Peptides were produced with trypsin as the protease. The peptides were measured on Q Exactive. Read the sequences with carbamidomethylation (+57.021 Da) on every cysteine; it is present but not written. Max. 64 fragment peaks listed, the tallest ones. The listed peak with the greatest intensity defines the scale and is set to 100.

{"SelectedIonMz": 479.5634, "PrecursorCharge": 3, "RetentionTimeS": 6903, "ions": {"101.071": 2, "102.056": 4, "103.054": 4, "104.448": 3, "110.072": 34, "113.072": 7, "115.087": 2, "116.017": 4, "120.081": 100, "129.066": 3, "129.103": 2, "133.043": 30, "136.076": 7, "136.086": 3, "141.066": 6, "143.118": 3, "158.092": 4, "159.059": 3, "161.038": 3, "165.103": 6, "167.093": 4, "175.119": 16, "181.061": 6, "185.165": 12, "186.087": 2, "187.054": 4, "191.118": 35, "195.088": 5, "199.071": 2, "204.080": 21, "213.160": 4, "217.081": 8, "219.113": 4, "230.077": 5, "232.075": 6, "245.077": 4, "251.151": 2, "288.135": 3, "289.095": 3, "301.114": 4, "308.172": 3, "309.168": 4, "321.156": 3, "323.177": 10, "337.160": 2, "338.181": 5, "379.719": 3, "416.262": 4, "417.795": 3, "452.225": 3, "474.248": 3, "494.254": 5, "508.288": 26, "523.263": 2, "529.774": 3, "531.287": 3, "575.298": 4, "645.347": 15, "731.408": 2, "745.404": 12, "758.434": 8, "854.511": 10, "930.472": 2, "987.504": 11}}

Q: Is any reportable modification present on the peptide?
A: No reportable modification.

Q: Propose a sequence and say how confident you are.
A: AFCAGGDLHGLYR (0.99)

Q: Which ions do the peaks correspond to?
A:
120.081 → imm F
191.118 → a2
110.072 → imm H
133.043 → imm C(cam)
508.288 → y4
204.080 → CA-CO internal
175.119 → y1
645.347 → y5
987.504 → y9
323.177 → y5 2+
758.434 → y6
136.076 → imm Y
232.075 → CA internal
230.077 → GGD internal
494.254 → y9 2+
195.088 → HG internal
338.181 → y2
301.114 → AGGD internal
158.092 → y1-NH3
167.093 → HG-CO internal
219.113 → b2
321.156 → y2-NH3
308.172 → LHG internal
529.774 → y10 2+
379.719 → y6 2+
289.095 → CAG internal
129.066 → AG internal
930.472 → y8
251.151 → LH internal
101.071 → AG-CO internal
186.087 → AGG internal

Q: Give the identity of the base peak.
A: The peak at m/z 120.081 belongs to imm F, i.e. the immonium ion of phenylalanine.